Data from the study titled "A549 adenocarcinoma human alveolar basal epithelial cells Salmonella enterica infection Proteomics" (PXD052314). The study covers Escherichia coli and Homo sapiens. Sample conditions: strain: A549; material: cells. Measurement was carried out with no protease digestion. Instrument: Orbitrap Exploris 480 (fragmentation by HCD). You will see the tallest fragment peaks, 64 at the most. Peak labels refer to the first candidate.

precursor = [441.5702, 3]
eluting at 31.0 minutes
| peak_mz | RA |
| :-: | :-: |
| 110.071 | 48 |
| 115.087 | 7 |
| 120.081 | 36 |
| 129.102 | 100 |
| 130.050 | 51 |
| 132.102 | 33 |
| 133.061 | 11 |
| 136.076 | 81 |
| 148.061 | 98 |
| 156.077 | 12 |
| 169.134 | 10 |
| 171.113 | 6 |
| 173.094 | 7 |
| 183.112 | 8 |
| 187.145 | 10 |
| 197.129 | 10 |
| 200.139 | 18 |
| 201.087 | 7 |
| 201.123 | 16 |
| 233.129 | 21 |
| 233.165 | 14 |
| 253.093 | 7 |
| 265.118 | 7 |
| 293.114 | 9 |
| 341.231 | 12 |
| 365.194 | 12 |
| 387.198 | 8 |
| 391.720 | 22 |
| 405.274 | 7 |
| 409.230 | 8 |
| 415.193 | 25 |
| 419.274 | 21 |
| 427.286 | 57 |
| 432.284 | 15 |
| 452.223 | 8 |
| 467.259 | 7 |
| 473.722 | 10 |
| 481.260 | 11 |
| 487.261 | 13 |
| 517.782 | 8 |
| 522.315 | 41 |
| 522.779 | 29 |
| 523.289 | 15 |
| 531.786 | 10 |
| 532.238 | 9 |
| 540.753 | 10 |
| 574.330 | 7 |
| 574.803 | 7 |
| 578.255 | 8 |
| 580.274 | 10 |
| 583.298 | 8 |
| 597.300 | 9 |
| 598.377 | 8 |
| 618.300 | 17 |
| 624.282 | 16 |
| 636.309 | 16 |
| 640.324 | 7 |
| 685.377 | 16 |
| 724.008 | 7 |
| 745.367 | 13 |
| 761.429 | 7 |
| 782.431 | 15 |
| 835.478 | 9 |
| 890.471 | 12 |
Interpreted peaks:
| m/z | ion |
|---|---|
| 130.050 | y1-H2O |
| 136.076 | immonium Y |
| 148.061 | y1 |
| 341.231 | b3 |
| 481.260 | b8++ |
| 522.779 | b9-H2O++ |
| 531.786 | b9++ |
| 574.803 | y10-H2O++ |
| 598.377 | b5 |
| 761.429 | b6 |
| 890.471 | b7 |
Shortlist:
- RLAKEYEATLE [99%]
Mods: none
Formula: C58H95N15O20
Calculated mass: 1321.6878 Da
Bonds covered: 7 of 10
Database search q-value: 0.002
Organism: Bos taurus
Measured neutral mass: 1321.689 Da